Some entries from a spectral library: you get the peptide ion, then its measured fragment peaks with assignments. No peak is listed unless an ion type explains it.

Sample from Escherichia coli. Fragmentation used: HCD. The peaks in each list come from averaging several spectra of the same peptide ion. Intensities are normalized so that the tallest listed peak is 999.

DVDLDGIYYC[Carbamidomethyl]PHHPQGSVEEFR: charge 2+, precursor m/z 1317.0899
187.108	60	a2
215.103	26	b2
322.187	196	y2
330.130	103	b3
334.176	21	int. GIY
401.167	65	int. DLDG
451.228	63	y3
615.261	79	b6
700.358	32	a7
728.346	67	b7
766.367	29	y6
891.403	65	b8
1031.472	27	y9-NH3
1038.471	83	y17++
1038.975	199	y17++ isotope
1048.505	999	y9
1185.567	317	y10
1308.591	57	precursor-NH3++
1309.073	40	precursor-NH3++ isotope
1322.627	23	y11
1419.679	344	y12
1557.680	88	a13
1579.708	113	y13
1585.672	205	b13
1905.850	112	y15
How sure: near certain

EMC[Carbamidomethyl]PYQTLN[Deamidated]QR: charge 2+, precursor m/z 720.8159
133.043	809	imm(C(cam))
136.076	100	imm(Y)
175.119	124	y1
233.096	187	a2
233.129	151	int. PY-CO
243.080	102	b2-H2O
261.091	107	b2
261.126	233	int. PY
303.178	999	y2
389.182	96	int. PYQ
403.110	211	b3-H2O
418.204	170	y3
510.759	104	y8++
531.290	80	y4
590.775	116	y9++
632.336	214	y5
743.369	43	y6-NH3
760.395	161	y6
923.459	111	y7
1020.512	689	y8
1180.540	103	y9
How sure: near certain

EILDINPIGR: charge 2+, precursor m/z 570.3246
175.119	325	y1
183.150	190	int. PI-CO
199.181	186	int. IL-CO
211.144	113	int. PI
215.139	999	a2
225.123	99	b2-H2O
227.176	125	int. IL
228.134	399	int. IN
232.140	130	y2
243.134	281	b2
338.208	118	b3-H2O
345.224	159	y3
425.250	127	y4-NH3
442.278	643	y4
453.235	142	b4-H2O
539.296	105	y5-NH3
556.321	579	y5
669.406	557	y6
784.432	636	y7
897.517	588	y8
How sure: near certain